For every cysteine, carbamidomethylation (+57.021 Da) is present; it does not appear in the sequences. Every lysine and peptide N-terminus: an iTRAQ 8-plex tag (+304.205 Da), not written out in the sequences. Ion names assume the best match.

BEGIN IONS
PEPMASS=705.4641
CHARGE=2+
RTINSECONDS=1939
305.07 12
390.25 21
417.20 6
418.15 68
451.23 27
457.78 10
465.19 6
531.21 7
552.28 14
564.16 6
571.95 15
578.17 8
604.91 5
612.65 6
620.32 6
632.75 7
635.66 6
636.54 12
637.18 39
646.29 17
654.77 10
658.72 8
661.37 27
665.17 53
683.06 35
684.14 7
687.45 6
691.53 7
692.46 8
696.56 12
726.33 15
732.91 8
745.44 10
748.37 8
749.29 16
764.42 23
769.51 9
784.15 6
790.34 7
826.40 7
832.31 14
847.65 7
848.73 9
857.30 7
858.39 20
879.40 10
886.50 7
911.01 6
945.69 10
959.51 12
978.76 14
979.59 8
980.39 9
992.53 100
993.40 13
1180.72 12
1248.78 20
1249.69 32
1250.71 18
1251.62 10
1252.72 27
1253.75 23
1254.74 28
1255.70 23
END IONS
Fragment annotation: 451.23 is y1 +K; 552.28 is y2 +T; 665.17 is y3 +I; 764.42 is y4 +V; 879.40 is y5 +D; 992.53 is y6 +I; 418.15 is b1 +L; 531.21 is b2 +I; 646.29 is b3 +D; 745.44 is b4 +V; 858.39 is b5 +I; 959.51 is b6 +T; 390.25 is a1; 696.56 is p-H2O++; 993.40 is y6 iso1
Suggested sequence: LIDVITK
Estimated probability: 65%
Next best: ILDVLTK [35%]
Measured neutral mass: 1408.914 Da

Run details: The specimen is from Saccharomyces cerevisiae. Enzymatic digestion was performed using trypsin. The peptide ions were fragmented by CID. Fragment masses are of low resolution, good to about 0.5 m/z.